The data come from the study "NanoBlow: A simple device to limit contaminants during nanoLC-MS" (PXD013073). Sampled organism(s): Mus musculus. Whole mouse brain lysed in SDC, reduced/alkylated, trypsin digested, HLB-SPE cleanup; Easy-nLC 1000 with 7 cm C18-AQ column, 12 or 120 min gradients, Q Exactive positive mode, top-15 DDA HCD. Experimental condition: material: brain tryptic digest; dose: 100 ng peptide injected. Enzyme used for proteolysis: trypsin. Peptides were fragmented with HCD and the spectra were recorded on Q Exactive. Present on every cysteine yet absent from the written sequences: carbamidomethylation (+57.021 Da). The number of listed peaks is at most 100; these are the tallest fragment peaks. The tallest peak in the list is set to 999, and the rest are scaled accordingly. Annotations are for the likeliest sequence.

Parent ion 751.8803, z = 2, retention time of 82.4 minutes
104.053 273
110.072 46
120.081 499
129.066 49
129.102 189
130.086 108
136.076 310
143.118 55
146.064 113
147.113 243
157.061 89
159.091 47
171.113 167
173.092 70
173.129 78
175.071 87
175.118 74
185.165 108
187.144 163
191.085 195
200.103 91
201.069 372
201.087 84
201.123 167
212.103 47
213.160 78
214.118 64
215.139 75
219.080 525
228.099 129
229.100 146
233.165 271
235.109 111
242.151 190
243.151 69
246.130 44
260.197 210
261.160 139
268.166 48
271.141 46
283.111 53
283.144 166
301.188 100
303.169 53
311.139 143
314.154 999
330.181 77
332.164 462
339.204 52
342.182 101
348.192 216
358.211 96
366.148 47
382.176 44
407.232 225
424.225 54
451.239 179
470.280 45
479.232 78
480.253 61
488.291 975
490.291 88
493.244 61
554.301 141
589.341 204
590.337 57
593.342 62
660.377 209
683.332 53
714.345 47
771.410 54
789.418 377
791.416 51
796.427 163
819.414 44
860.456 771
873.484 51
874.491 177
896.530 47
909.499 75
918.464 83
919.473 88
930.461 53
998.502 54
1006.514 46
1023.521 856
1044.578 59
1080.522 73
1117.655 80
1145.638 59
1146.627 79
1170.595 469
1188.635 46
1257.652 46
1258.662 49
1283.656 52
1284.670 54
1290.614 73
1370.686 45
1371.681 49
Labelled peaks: y(1) +K = 147.113; y(3) +PY = 407.232; y(4) +F = 554.301; y(5) +E = 683.332; y(6) +I = 796.427; y(7) +I = 909.499; y(10) +SFN = 1257.652; b(2) +SS = 175.071; y(1)-H2O = 129.102; y(1)-NH3 = 130.086; y(8)-NH3 = 1006.514; b(2)-H2O = 157.061; b(3)-H2O = 228.099; F immonium = 120.081; Y immonium = 136.076; y(10) 13C = 1258.662
Rank 1: SSASFNIIEFPYK, 90%
Molecular formula: C71H103N15O21; Calculated mass: 1501.7453 Da; Precursor error: +0.5 ppm; Explained intensity: 16%; Backbone bonds with an ion: 8 of 12; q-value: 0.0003; Source protein: Integrin alpha-V (Itgav, P43406); Location: 948-960; Observed mass: 1501.746 Da; Order taken from the database: S4-N6, P11-Y12